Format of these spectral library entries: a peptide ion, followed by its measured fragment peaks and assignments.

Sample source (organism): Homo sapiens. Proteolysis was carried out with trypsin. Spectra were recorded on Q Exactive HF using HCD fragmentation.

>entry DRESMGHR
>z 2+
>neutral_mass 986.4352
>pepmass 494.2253
# m/z;I [%];Ion
70.0621;2;
70.0660;17;
84.0817;13;
88.0399;3;a1
110.0720;14;immonium H
112.0877;10;immonium R-17
113.0716;7;
115.0872;6;
116.0705;2;
117.0661;2;
123.3036;2;
123.5501;4;
123.5614;3;
123.6847;2;
129.1027;14;
130.0972;5;
140.0820;2;
140.1077;6;
145.0615;6;
147.1124;3;
157.1083;3;y1-18
158.0927;7;y1-17
175.1195;76;y1
202.0822;3;
212.1046;2;
213.0873;2;
218.1500;2;
240.1342;4;
252.1448;2;
255.1096;15;b2-17
255.1404;2;
270.1552;2;
272.1361;5;b2
275.2067;2;
295.1515;2;y2-17
303.2592;2;
312.1767;3;y2
349.6538;5;y6-18^2+
358.6617;2;y6^2+
369.2003;6;y3
384.1485;3;b3-17
393.1715;6;
401.1766;4;b3
406.6942;5;
407.1725;4;b7^2+
408.8953;2;
415.6823;4;
416.1813;5;
419.1968;2;
421.2112;4;
427.7055;5;y7-18^2+
428.1997;14;y7-17^2+
433.1982;2;
436.6431;2;
436.7124;100;y7^2+
448.7481;2;
449.7193;3;
455.2047;3;
463.2233;2;
463.7207;4;
464.2093;20;
464.7026;8;
476.2162;3;
476.7073;8;
477.2000;9;
478.2340;4;
484.2314;7;
485.2177;21;precursor-18^2+
485.7131;52;precursor-17^2+
488.2604;2;
489.2597;3;
500.2398;4;y4
548.7930;2;
557.7977;2;
587.2719;14;y5
591.2606;2;a5
619.2481;2;b5
621.8495;6;
636.2700;2;
670.3032;2;
676.2719;13;b6
694.2863;2;
698.3004;7;y6-18
699.2931;4;y6-17
700.3992;2;
710.3671;3;
715.3315;2;
716.3168;19;y6
732.3515;2;
769.3392;3;
785.3321;11;a7
796.3085;2;b7-17
797.3287;2;
812.3434;2;
813.3321;23;b7
824.3906;2;
829.3704;3;
830.3552;5;
831.3365;3;
956.0698;2;
Estimated confidence: very high

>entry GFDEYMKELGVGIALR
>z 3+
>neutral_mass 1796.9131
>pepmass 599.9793
# m/z;I [%];Ion
126.3414;3;
129.0940;3;
129.1029;35;int(GV-28)
136.0759;15;immonium Y
140.1074;32;
143.1191;19;int(LG-28)
143.1301;4;
157.0971;5;int(GV)
157.1346;5;
164.6582;4;
171.1130;15;int(LG)
175.1192;28;y1
177.1029;66;a2
199.1816;4;
205.0978;21;b2
216.0992;4;
219.1136;4;
240.1332;5;
242.1504;5;int(GIA)
245.0782;19;int(DE)
260.1434;4;int(MK)
267.1143;5;int(YM-28)
270.2173;13;
271.1780;5;y2-17
272.1717;6;
282.1789;4;
295.1100;3;int(YM)
298.2123;7;int(IAL)
303.2471;22;
320.1249;11;b3
342.2156;7;y3-17
355.2349;4;int(GIAL)
359.2417;30;y3
389.1884;5;int(MKE)
408.1422;18;int(DEY)
428.2566;6;
429.2531;9;
432.7588;6;
441.2706;40;
472.3242;16;y4
490.1953;4;
492.2948;5;
514.8040;31;
528.3307;10;y10^2+
529.2578;6;
529.3478;100;y5
584.2378;5;a5
584.3638;5;
612.2317;6;b5
628.4177;17;y6
671.4191;9;
685.4363;67;y7
725.4180;4;
739.9137;6;y13^2+
743.2704;6;b6
770.4843;11;
784.4628;6;
796.3410;5;
797.4195;11;y14^2+
798.5261;23;y8
799.5182;11;
864.5110;6;
881.5426;21;
882.5330;5;
901.5356;16;
909.5728;5;
927.5660;37;y9
982.3867;5;b8-18
1000.4080;15;b8
1055.6661;13;y10
1056.6517;7;
1170.5015;10;b10
1171.4843;5;
Estimated confidence: very high

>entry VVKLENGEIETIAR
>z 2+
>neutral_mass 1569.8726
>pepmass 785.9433
# m/z;I [%];Ion
110.0718;4;
129.1027;100;
129.1137;4;immonium R
140.1073;78;
147.1133;4;
157.0615;4;
157.1342;6;
169.0978;3;
171.1497;24;a2
175.1194;26;y1
185.0562;3;
185.1657;4;
197.1659;4;
199.1448;9;b2
200.1044;6;
202.0828;12;
202.1557;5;
203.0672;3;
213.1244;5;
226.1561;4;
228.1705;12;
242.1872;5;
244.1660;15;
246.1576;5;y2
256.1660;7;
282.1819;9;
284.1979;8;
288.2057;4;
303.2299;9;
313.1877;4;
327.2043;3;
327.2423;7;b3
342.1310;5;
369.2512;9;
371.2304;4;int(KLE)
397.2466;4;
410.2805;8;
422.3141;9;b4-18
440.3335;15;
460.2886;10;y4
468.3254;4;
472.3269;5;
498.2964;4;
506.2286;6;
569.3669;7;b5
579.2859;3;
589.3329;10;y5
639.3920;5;
678.3590;11;y12-17^2+
686.8760;70;y12^2+
688.4023;15;
702.4235;13;y6
708.9523;3;
710.4327;5;
716.4025;3;
727.4507;4;
734.1263;4;
734.4464;3;
736.4114;9;y13^2+
764.4706;3;
768.4825;4;
772.4716;4;
776.9465;4;precursor-18^2+
777.4459;9;
780.1434;11;
780.4735;10;
780.8145;5;
831.4714;7;
835.4673;8;
836.4852;6;
862.4525;3;
888.4831;25;y8
894.5484;6;
903.0361;9;
908.5675;4;
909.5756;5;
944.0907;6;
949.5123;8;
985.5106;4;
1002.5210;42;y9
1007.6259;14;
1036.1472;6;
1036.5334;12;
1037.5392;14;
1038.5555;5;
1073.5747;37;
1113.5524;9;y10-18
1125.6678;7;
1131.5675;66;y10
1165.5947;5;
1166.6134;6;
1174.6486;5;
1227.6472;5;
1244.6499;61;y11
1280.6064;3;
1281.6382;4;
1367.6530;3;
1368.6644;5;
1372.7532;15;y12
1416.9177;5;
Estimated confidence: very high

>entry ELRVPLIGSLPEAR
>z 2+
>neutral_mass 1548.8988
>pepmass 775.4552
# m/z;I [%];Ion
110.0715;11;
115.0868;5;
116.9533;4;
120.0815;12;
126.0916;5;
129.1028;17;
130.0865;4;
130.0973;4;
136.0759;16;
140.1072;57;
147.1127;4;
154.0862;9;
157.1341;7;
158.0927;5;y1-17
175.1191;46;y1
193.8529;9;
193.8754;7;
193.9788;7;
193.9999;6;
197.1288;5;int(VP)
199.1072;4;int(PE-28)
207.1131;17;
211.1442;5;int(PL)
215.1389;9;a2
217.0806;4;
225.1241;7;b2-18
227.1025;7;int(PE)
228.1342;4;
229.1295;6;y2-17
234.1458;6;
235.1090;7;
242.1500;6;
246.1272;4;
246.1562;83;y2
256.2025;4;
272.1687;5;
298.1395;4;int(PEA)
298.2131;4;
303.2145;5;
303.2576;15;
364.1988;15;
382.2107;12;b3-17
399.2348;25;b3
418.2663;6;
425.2032;6;
455.2262;19;y4-17
470.3086;7;a4
472.2512;10;y4
473.2607;4;
498.3048;9;b4
526.8109;4;y10^2+
534.2881;4;
585.3365;4;y5
645.8837;4;y12-17^2+
654.3937;4;y12^2+
666.3985;7;
672.3661;4;y6
672.8567;5;
710.9370;100;y13^2+
729.3925;17;y7
730.3804;4;
757.4121;5;
757.9386;10;
758.4240;6;
766.4517;74;precursor-18^2+
792.1658;7;
792.4149;5;
798.7552;6;
799.0854;6;
820.6823;8;
821.5208;5;b7
842.4734;8;y8
845.4643;5;
852.2009;8;
852.4573;12;
869.4519;4;
873.4996;8;
885.9755;4;
892.9755;4;
893.2110;4;
893.4620;6;
920.5309;4;
940.4968;4;
947.5469;7;
955.5640;4;y9
964.5676;6;
965.5718;9;b9
1009.4962;5;
1033.5288;5;
1050.6892;12;
1051.6733;5;
1052.6140;70;y10
1078.6658;20;b10
1151.6830;18;y11
1175.7148;6;b11
1276.7501;9;
1287.7455;4;b12-17
1304.7588;41;b12
1347.8044;4;a13
1375.7917;10;b13
Estimated confidence: very high